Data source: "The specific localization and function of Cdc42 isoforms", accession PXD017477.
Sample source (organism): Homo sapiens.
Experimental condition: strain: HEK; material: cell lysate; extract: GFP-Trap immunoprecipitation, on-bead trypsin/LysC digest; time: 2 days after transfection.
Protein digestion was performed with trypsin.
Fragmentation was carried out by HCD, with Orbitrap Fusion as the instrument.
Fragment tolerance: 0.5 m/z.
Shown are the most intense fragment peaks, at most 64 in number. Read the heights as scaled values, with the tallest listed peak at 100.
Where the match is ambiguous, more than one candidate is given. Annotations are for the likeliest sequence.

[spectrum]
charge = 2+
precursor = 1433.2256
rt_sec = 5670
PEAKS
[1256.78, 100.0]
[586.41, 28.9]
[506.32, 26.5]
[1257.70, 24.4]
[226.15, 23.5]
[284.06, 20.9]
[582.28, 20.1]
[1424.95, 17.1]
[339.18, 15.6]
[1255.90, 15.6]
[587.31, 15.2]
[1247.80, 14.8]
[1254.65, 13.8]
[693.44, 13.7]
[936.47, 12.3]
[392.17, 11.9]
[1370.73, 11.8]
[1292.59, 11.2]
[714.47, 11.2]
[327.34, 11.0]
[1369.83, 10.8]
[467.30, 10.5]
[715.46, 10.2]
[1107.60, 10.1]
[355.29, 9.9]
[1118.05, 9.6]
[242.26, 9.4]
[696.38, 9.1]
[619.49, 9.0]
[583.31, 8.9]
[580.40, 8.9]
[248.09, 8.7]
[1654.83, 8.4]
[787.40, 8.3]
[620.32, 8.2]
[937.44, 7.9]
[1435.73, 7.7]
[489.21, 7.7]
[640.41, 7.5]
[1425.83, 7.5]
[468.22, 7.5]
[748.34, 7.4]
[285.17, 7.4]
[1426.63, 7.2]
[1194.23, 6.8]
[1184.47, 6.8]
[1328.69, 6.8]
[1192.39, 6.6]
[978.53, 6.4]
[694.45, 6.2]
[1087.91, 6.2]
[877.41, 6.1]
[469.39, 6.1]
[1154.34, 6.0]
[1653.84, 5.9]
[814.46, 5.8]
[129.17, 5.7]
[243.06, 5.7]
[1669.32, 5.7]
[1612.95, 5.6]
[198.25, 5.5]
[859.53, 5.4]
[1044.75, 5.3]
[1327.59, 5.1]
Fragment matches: y1-H2O at 129.17; b3 at 284.06; a4 at 327.34; b4 at 355.29; y3 at 392.17; y4-NH3 at 489.21; y4 at 506.32; b6 at 580.40; y5 at 619.49; b7 at 693.44; b7 iso1 at 694.45; y6 at 748.34; y7-H2O at 859.53; y7 at 877.41; b9 at 936.47; b9 iso1 at 937.44; y9 at 1107.60; y10 at 1254.65; y11 or a13 at 1369.83; y14 at 1653.84
What it could be:
- LGLAPQIQDLYGKVDFTEEEINNMK, probability 0.99
Formula: C127H201N31O42S; Bond coverage: 13 of 24; From protein: Ras GTPase-activating-like protein IQGAP1 (IQGAP1, P46940); Residues: 162-186